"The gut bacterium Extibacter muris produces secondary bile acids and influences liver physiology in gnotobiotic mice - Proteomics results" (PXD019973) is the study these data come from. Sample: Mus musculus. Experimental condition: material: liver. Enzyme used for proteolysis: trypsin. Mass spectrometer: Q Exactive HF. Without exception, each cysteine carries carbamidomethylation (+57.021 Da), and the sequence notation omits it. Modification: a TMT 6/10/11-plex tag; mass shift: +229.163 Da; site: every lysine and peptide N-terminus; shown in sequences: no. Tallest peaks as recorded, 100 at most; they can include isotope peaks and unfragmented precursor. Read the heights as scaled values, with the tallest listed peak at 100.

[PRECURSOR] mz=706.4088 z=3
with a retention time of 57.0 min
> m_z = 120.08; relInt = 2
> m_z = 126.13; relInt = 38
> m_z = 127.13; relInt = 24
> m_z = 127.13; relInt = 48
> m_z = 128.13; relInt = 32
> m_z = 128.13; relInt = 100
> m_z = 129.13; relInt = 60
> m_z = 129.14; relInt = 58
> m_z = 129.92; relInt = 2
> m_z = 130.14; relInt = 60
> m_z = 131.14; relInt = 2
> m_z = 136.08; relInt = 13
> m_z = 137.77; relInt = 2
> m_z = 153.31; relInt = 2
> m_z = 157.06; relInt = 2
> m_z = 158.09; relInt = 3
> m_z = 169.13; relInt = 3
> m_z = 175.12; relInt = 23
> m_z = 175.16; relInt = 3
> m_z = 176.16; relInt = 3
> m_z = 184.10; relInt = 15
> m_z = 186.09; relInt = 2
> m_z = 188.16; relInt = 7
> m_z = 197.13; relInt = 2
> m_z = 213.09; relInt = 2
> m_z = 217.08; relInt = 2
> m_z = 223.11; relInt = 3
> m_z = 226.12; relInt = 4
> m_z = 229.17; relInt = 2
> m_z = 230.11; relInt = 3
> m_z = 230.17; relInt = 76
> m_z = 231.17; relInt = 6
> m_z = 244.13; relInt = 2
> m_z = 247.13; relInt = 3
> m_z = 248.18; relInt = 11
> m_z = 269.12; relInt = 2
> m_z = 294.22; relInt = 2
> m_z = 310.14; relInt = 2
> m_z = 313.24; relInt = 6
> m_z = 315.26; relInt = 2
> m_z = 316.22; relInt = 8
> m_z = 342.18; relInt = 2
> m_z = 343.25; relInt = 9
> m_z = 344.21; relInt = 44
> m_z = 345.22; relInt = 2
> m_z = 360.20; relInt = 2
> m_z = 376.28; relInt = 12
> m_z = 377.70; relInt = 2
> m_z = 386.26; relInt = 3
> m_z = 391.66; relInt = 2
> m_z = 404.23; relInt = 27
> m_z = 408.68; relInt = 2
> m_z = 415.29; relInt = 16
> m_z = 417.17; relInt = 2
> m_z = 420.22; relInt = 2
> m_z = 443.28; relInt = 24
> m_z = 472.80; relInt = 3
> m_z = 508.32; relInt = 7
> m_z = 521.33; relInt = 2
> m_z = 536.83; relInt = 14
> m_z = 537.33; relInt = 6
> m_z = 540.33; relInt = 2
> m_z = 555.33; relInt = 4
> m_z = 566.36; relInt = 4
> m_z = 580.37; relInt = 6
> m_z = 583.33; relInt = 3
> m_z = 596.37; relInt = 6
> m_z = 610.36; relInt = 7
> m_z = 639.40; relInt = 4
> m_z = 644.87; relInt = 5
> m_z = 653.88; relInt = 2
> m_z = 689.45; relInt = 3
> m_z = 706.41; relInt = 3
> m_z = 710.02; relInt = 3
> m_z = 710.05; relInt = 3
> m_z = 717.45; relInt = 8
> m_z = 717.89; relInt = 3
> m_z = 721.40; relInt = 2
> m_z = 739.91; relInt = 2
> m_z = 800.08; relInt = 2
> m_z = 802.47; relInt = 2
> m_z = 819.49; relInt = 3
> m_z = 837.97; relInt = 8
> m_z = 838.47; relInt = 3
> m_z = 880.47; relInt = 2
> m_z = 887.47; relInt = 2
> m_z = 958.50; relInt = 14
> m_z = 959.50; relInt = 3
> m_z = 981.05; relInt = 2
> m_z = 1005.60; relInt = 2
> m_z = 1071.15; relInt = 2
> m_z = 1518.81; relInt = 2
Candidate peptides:
  NVPVYKPQTLDTQR, probability 99%
Chemical formula: C89[13C]8H159N23[15N]2O27 | Monoisotopic mass: 2116.2046 Da | Precursor mass error: -0.0 ppm | Matched intensity: 76% | Cleavages seen: 8 of 13 | Protein: Choline dehydrogenase, mitochondrial (Chdh, Q8BJ64) | Residues: 583-596 | Species: Mus musculus | Measured neutral mass: 2116.205 Da
Assignments:
ion	m/z
reporter	126.13
reporter	127.13
reporter	127.13
reporter	128.13
reporter	128.13
reporter	129.13
reporter	129.14
reporter	130.14
reporter	131.14
Imm-Y	136.08
y1-NH3	158.09
y1	175.12
cleaved tag	230.17
cleaved tag 13C	231.17
a1	316.22
b1	344.21
b1 13C	345.22
y3	404.23
a2	415.29
b2	443.28
b3	540.33
b6++	580.37
b4	639.40
prec+++	706.41
internal PVYK	717.45
y10++	739.91
b5	802.47
y12++	837.97
y12++ 13C	838.47
y8	958.50
y8 13C	959.50